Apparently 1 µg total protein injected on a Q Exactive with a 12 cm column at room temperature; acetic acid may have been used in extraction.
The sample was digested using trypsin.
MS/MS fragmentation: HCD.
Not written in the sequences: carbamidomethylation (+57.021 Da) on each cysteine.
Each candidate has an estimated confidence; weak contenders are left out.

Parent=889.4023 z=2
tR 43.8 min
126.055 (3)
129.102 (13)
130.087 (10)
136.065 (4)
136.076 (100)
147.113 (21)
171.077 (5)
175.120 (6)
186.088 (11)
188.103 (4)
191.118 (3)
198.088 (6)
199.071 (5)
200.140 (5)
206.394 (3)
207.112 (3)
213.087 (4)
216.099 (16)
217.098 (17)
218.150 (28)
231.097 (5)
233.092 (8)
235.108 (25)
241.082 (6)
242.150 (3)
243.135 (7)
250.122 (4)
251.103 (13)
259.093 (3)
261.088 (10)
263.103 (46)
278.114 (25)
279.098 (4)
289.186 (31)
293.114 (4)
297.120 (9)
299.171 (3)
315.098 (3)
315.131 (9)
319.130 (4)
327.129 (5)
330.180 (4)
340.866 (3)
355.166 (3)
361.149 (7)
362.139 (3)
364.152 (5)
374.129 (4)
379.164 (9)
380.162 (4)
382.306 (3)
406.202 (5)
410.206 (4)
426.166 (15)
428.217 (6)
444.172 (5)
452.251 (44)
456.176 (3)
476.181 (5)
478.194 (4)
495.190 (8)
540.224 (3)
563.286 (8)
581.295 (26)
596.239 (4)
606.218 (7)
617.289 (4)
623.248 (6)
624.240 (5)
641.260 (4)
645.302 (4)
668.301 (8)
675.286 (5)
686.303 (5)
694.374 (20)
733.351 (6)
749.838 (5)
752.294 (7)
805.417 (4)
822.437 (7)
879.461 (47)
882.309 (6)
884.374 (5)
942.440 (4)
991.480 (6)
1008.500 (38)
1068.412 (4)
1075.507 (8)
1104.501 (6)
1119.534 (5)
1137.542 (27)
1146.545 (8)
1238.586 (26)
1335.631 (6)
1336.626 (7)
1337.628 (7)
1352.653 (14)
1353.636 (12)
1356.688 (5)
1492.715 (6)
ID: FDYNTEEGQLEYAAK
Probability correct: 0.99
Error: +3.3 ppm
Cleavages seen: 13 of 14
Stretches of unproven order: F1-D2
Annotation: y(1)-H2O at 129.102 | y(1)-NH3 at 130.087 | imm(Y) at 136.076 | y(1) at 147.113 | internal GQ at 186.088 | internal NT-CO at 188.103 | internal NT-H2O at 198.088 | y(2)-H2O at 200.140 | internal TE-H2O at 213.087 | internal NT at 216.099 | y(2) at 218.150 | internal TE at 231.097 | a(2) at 235.108 | internal EE-H2O at 241.082 | internal QL at 242.150 | internal LE at 243.135 | internal DY-CO at 251.103 | internal EE at 259.093 | b(2) at 263.103 | internal YN at 278.114 | internal DY at 279.098 | y(3) at 289.186 | internal EY at 293.114 | internal EGQ-H2O at 297.120 | internal GQL at 299.171 | internal EGQ at 315.131 | internal YNT-H2O at 361.149 | internal EYA at 364.152 | internal YNT at 379.164 | b(3) at 426.166 | internal EGQL at 428.217 | internal EEGQ at 444.172 | y(4) at 452.251 | y(5)-H2O at 563.286 | y(5) at 581.295 | b(5)-H2O at 623.248 | b(5) at 641.260 | y(12)-NH3²⁺ at 668.301 | y(6) at 694.374 | y(13)-NH3²⁺ at 749.838 | b(6)-H2O at 752.294 | y(7)-NH3 at 805.417 | y(7) at 822.437 | y(8) at 879.461 | b(7)-NH3 at 882.309 | y(9)-NH3 at 991.480 | y(9) at 1008.500 | y(10)-H2O at 1119.534 | y(10) at 1137.542 | y(11) at 1238.586